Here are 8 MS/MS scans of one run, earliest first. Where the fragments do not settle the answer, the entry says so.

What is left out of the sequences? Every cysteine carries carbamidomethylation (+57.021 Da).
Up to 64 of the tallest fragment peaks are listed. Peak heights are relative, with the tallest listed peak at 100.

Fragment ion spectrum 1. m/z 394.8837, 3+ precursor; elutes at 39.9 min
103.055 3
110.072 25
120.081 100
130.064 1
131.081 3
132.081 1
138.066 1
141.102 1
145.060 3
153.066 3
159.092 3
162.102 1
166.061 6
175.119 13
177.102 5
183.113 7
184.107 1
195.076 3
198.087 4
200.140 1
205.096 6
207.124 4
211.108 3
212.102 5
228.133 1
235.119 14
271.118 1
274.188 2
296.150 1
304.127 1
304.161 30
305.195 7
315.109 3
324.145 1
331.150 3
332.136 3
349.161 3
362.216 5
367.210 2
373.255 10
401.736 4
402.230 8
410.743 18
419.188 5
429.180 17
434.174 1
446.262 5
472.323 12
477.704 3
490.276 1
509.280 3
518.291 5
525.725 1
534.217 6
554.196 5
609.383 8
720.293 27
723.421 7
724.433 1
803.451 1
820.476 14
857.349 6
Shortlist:
1) FGSAPNHVVVR | confident
Modified residues: none | Molecular formula: C53H83N17O14 | Mass error: -1.1 ppm
Ions assigned:
110.072 immonium H
120.081 immonium F
145.060 internal GS
175.119 y(1)
177.102 a(2)
184.107 internal PN-28
205.096 b(2)
212.102 internal PN
274.188 y(2)
305.195 y(5)^2
349.161 internal PNH
362.216 y(6)^2
373.255 y(3)
402.230 y(7)-17^2
410.743 y(7)^2
446.262 y(8)^2
472.323 y(4)
509.280 y(10)-18^2
518.291 y(10)^2
609.383 y(5)
723.421 y(6)
803.451 y(7)-17
820.476 y(7)

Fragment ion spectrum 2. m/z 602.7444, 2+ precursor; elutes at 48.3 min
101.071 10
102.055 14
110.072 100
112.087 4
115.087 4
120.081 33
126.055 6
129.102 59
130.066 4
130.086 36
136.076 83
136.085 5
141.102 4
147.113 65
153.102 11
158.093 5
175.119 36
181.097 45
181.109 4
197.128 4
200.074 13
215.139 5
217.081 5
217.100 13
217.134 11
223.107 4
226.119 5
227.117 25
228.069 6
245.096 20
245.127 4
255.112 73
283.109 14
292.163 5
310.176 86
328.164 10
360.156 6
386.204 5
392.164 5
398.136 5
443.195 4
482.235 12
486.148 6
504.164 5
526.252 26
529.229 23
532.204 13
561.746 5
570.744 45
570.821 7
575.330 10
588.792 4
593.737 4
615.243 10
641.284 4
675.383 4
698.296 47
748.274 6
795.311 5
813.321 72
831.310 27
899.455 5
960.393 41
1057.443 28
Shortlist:
1) M(ox)PFDGDSEYK | confident
Modified residues: oxidation on M1 | Molecular formula: C52H73N11O20S | Mass error: -1.0 ppm
Ions assigned:
102.055 immonium E
120.081 immonium F
129.102 y(1)-18
130.086 y(1)-17
136.076 immonium Y
147.113 y(1)
181.097 b(2)-64
217.081 internal SE
217.100 a(2)
217.134 internal PF-28
245.096 b(2)
245.127 internal PF
292.163 y(2)-18
310.176 y(2)
328.164 b(3)-64
360.156 internal PFD
392.164 b(3)
443.195 b(4)-64
526.252 y(4)
529.229 y(9)^2
532.204 internal PFDGD
570.744 prec-64^2
593.737 prec-18^2
615.243 b(6)-64
641.284 y(5)
698.296 y(6)
795.311 y(7)-18
813.321 y(7)
960.393 y(8)
1057.443 y(9)

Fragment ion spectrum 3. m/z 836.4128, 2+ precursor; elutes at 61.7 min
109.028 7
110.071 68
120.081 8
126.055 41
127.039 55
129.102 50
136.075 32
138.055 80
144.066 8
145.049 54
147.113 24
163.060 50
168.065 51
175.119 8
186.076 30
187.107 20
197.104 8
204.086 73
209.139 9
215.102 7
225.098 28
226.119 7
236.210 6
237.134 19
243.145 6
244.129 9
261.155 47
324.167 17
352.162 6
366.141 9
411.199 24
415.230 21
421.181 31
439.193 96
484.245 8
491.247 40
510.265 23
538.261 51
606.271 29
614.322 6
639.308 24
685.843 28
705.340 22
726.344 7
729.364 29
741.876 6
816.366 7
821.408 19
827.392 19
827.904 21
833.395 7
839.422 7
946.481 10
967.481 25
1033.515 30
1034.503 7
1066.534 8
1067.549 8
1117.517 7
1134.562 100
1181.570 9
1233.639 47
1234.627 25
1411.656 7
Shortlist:
1) DVSHVTSLQVDTENK | confident
Modified residues: none | Molecular formula: C69H114N20O28 | Mass error: -0.1 ppm
Ions assigned:
110.071 immonium H
129.102 y(1)-18
147.113 y(1)
187.107 a(2)
197.104 internal SH-28
209.139 internal HV-28
215.102 b(2)
225.098 internal SH
237.134 internal HV
243.145 y(2)-18
244.129 y(2)-17
261.155 y(2)
324.167 internal VSH
411.199 a(4)
421.181 b(4)-18
439.193 b(4)
484.245 b(9)^2
491.247 y(4)
510.265 a(5)
538.261 b(5)
606.271 y(5)
639.308 b(6)
685.843 y(12)^2
705.340 y(6)
726.344 b(7)
729.364 y(13)^2
816.366 y(7)-17
821.408 b(8)-18
827.904 prec-17^2
833.395 y(7)
839.422 b(8)
946.481 y(8)
967.481 b(9)
1033.515 y(9)
1134.562 y(10)
1181.570 b(11)
1233.639 y(11)
1411.656 b(13)

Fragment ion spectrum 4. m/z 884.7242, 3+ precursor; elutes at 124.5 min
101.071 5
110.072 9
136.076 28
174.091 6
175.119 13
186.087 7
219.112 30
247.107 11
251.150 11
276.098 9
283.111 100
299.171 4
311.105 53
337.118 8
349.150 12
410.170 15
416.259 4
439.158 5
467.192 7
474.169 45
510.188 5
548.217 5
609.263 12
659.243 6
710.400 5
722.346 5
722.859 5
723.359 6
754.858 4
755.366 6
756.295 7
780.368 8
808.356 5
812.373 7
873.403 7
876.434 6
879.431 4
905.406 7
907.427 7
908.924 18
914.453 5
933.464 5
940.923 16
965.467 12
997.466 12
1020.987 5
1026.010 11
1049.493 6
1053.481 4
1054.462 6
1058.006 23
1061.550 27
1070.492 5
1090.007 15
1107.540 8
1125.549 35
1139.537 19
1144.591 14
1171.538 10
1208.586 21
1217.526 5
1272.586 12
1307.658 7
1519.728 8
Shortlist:
1) M(ox)QYMDM(ox)VVSESLRMWPAGAFDR | doubtful
2) M(ox)QYMDMVVSESLRM(ox)WPAGAFDR | doubtful
3) M(ox)QYM(ox)DMVVSESLRMWPAGAFDR | doubtful
The doubt is over which residue is modified.
Ions assigned, taking the likeliest candidate:
101.071 immonium Q
136.076 immonium Y
175.119 y(1)
219.112 y(3)^2
276.098 b(2)
439.158 b(3)

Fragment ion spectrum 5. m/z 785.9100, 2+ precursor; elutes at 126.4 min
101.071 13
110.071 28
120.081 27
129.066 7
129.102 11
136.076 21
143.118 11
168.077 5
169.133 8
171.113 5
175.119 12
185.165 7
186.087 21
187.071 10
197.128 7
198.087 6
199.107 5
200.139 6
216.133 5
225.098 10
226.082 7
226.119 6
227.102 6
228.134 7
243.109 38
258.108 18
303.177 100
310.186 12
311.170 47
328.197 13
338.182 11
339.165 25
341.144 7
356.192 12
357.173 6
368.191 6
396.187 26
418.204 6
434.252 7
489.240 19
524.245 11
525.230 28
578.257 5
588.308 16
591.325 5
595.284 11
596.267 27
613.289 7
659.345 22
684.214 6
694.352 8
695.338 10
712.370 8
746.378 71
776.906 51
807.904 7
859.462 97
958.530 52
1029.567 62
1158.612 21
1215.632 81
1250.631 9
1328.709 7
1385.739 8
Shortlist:
1) QGGIGEAVLSAVADQR | confident
Modified residues: none | Molecular formula: C65H111N21O24 | Mass error: -3.6 ppm
Ions assigned:
101.071 a(1)
143.118 internal GI-28
168.077 b(2)-18
171.113 internal GI
175.119 y(1)
186.087 b(2)
187.071 internal GE
225.098 b(3)-18
226.082 b(3)-17
228.134 internal GGI
243.109 b(3)
258.108 internal GEA
303.177 y(2)
328.197 a(4)
338.182 b(4)-18
339.165 b(4)-17
356.192 b(4)
357.173 internal GIGE
396.187 b(5)-17
418.204 y(3)
489.240 y(4)
524.245 b(6)-18
525.230 b(6)-17
588.308 y(5)
595.284 b(7)-18
596.267 b(7)-17
613.289 b(7)
659.345 y(6)
694.352 b(8)-18
695.338 b(8)-17
746.378 y(7)
776.906 prec-18^2
859.462 y(8)
958.530 y(9)
1029.567 y(10)
1158.612 y(11)
1215.632 y(12)
1250.631 b(14)-18
1328.709 y(13)
1385.739 y(14)

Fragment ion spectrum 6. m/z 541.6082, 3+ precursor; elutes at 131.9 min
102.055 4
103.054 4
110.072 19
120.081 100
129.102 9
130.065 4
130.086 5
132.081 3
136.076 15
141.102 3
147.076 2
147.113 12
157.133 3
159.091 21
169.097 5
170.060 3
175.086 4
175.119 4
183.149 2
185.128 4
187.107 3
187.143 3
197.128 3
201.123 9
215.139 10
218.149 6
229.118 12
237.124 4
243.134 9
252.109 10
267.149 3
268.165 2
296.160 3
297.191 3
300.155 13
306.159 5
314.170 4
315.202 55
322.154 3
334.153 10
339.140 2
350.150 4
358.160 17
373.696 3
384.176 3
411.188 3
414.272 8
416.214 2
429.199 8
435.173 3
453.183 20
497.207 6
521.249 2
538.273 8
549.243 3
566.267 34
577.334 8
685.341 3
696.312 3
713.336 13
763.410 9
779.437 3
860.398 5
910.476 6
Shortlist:
1) HNSNLFFWYVPAK | confident
Modified residues: none | Molecular formula: C80H107N19O18 | Mass error: -0.8 ppm
Ions assigned:
110.072 immonium H
120.081 immonium F
129.102 y(1)-18
130.086 y(1)-17
136.076 immonium Y
141.102 internal PA-28
147.113 y(1)
159.091 immonium W
169.097 internal PA
197.128 internal VP
201.123 y(2)-17
218.149 y(2)
252.109 b(2)
268.165 internal VPA
297.191 y(3)-18
306.159 internal FW-28
315.202 y(3)
322.154 internal WY-28
334.153 internal FW
339.140 b(3)
350.150 internal WY
373.696 y(6)-17^2
414.272 y(4)
435.173 b(4)-18
453.183 b(4)
538.273 a(5)
549.243 b(5)-17
566.267 b(5)
577.334 y(5)
685.341 a(6)
696.312 b(6)-17
713.336 b(6)
763.410 y(6)
860.398 b(7)
910.476 y(7)

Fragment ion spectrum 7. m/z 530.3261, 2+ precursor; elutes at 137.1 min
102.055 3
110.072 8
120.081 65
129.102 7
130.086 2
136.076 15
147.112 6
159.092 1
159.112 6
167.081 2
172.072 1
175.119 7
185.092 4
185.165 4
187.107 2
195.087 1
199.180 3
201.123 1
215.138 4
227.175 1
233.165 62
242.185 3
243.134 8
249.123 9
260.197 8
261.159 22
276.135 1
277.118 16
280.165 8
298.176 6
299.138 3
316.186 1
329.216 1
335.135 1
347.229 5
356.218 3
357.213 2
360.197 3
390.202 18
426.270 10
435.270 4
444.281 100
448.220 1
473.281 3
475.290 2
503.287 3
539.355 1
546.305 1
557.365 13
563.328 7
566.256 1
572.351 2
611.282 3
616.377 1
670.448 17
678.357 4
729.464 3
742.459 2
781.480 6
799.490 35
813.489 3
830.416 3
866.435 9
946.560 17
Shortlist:
1) IFELIPSLK | confident
Modified residues: none | Molecular formula: C52H86N10O13 | Mass error: +0.1 ppm
Ions assigned:
102.055 immonium E
120.081 immonium F
129.102 y(1)-18
130.086 y(1)-17
147.112 y(1)
167.081 internal PS-18
185.092 internal PS
199.180 internal LI-28
201.123 internal SL
215.138 internal EL-28
227.175 internal LI
233.165 a(2)
242.185 y(2)-18
243.134 internal EL
249.123 internal FE-28
260.197 y(2)
261.159 b(2)
277.118 internal FE
280.165 internal IPS-18
298.176 internal IPS
329.216 y(3)-18
347.229 y(3)
356.218 internal ELI
390.202 b(3)
426.270 y(4)-18
444.281 y(4)
475.290 a(4)
503.287 b(4)
539.355 y(5)-18
557.365 y(5)
670.448 y(6)
781.480 y(7)-18
799.490 y(7)
946.560 y(8)

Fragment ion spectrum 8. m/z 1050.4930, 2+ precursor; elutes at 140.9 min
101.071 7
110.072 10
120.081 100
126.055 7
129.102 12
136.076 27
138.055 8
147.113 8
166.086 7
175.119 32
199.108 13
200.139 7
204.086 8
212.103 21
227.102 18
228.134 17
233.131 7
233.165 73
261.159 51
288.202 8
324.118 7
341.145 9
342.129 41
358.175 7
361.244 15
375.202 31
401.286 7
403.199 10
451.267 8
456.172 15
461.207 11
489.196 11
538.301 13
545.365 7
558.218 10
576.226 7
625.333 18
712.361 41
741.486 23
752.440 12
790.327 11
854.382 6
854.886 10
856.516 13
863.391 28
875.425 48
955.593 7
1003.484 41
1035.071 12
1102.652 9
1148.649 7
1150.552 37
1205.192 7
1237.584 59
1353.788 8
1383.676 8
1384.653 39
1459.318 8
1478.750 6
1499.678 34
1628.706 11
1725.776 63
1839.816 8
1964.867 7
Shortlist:
1) FLNPEDFSFQYSSSYIR | confident
Modified residues: none | Molecular formula: C98H134N22O30 | Mass error: +3.7 ppm
Ions assigned:
101.071 immonium Q
120.081 immonium F
136.076 immonium Y
175.119 y(1)
199.108 internal PE-28
200.139 internal LN-28
212.103 internal NP
227.102 internal PE
228.134 internal LN
233.165 a(2)
261.159 b(2)
288.202 y(2)
324.118 internal PED-18
341.145 internal NPE
342.129 internal PED
358.175 b(3)-17
375.202 b(3)
451.267 y(3)
456.172 internal NPED
489.196 internal PEDF
538.301 y(4)
576.226 internal PEDFS
625.333 y(5)
712.361 y(6)
854.382 y(14)-18^2
854.886 y(14)-18^2 iso1
863.391 b(7)
875.425 y(7)
1003.484 y(8)
1150.552 y(9)
1237.584 y(10)
1384.653 y(11)
1499.678 y(12)
1725.776 y(14)
1839.816 y(15)

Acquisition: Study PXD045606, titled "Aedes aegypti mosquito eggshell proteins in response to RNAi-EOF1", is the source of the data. The sample was sourced from Aedes aegypti aegypti. Aedes aegypti females were injected with dsRNA against eggshell organizing factor 1 (EOF1) or a firefly luciferase control, then blood fed. Eggshells from mature follicles were isolated and their proteins compared by proteomics to find proteins changed by EOF1 knockdown. Proteins were proteolysed with trypsin. MS/MS acquired on Q Exactive Plus.